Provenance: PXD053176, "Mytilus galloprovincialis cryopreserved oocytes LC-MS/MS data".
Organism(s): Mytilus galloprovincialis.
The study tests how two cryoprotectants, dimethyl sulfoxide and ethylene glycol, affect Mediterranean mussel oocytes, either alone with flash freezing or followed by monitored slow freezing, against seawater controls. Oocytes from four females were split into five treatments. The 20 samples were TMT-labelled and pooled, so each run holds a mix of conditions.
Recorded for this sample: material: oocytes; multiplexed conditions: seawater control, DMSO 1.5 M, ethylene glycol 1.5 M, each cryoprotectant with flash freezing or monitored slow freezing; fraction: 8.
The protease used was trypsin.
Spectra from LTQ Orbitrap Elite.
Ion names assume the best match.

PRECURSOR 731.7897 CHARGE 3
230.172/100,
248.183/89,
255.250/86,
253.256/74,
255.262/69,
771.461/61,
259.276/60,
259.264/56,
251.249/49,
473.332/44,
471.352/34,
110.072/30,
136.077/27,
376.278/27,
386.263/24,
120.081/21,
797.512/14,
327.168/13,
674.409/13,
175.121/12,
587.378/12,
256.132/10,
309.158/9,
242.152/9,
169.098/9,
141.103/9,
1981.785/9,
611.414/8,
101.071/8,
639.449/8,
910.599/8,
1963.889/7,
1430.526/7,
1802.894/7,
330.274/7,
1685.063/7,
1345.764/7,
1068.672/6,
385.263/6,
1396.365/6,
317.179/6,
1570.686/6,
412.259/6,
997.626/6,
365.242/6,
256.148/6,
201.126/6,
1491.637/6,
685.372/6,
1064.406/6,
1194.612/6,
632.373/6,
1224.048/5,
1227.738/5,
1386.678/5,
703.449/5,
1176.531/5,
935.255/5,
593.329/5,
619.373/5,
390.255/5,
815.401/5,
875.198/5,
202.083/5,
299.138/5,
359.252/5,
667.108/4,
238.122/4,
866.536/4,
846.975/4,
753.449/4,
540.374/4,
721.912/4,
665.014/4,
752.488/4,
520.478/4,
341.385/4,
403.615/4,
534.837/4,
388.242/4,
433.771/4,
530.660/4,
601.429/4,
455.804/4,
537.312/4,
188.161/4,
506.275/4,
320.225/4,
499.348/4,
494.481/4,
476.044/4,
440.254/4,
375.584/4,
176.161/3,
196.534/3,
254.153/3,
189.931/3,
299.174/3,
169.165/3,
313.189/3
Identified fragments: 376.28 y1 | 473.33 y2 | 587.38 y3 | 674.41 y4 | 771.46 y5 | 471.35 b2 | 639.45 b4 | 320.23 b4²⁺ | 797.51 b6 | 910.60 b7 | 455.80 b7²⁺ | 997.63 b8 | 1068.67 b9 | 534.84 b9²⁺ | 359.25 y1-NH3 | 753.45 y5-H2O | 866.54 y6-H2O | 433.77 y6-H2O²⁺ | 390.26 b6-H2O²⁺ | 101.07 imm(Q) | 230.17 whole tag
Possible peptides: {"LK(+229.16)PASALSALQLPSNPK(+229.16)": 0.99}
Molecular formula: C94[13C]8H175N23[15N]2O27
Theoretical neutral mass: 2192.3298 Da
Matched intensity: 28%
Bond coverage: 11 of 16
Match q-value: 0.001
Species: Mytilus galloprovincialis
Neutral mass: 2192.347 Da
Order taken from the database: L1-K2, P3-A4, S5-A6, L10-L12